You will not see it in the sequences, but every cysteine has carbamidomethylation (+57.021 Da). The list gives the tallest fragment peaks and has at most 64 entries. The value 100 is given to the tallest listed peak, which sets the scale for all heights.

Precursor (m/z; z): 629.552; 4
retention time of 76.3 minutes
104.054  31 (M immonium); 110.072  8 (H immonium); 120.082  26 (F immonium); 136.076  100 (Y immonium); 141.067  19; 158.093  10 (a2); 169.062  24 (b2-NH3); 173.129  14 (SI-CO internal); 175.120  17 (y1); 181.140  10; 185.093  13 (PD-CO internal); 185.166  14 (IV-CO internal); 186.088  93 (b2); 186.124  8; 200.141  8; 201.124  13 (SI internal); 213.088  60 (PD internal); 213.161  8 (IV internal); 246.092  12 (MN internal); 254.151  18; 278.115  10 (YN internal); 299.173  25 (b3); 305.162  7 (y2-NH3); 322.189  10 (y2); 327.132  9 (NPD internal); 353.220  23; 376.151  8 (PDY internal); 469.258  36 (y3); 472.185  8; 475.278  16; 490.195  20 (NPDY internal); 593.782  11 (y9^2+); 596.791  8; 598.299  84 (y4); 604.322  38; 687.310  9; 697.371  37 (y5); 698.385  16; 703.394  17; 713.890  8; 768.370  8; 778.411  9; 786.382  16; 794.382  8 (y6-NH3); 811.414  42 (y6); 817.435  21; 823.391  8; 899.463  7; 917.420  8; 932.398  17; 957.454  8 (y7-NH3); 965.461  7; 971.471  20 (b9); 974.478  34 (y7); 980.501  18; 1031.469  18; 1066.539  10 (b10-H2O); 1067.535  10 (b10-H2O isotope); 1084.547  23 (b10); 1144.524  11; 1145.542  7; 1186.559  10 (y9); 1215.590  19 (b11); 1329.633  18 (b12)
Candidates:
* ANIVAYHDSIMNPDYNVEFFR | 99%
Modified residues: none | Molecular formula: C114H163N29O34S | Explained intensity: 71% | Measured neutral mass: 2514.179 Da | Stretches of unproven order: A1-N2, V4-S9, P13-D14

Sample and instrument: Sample source (organism): Homo sapiens. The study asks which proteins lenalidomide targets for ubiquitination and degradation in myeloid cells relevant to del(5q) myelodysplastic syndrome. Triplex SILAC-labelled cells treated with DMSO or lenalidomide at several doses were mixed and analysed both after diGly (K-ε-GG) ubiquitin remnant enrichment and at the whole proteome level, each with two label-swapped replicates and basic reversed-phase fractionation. Protease used: trypsin. The fragments were produced by HCD.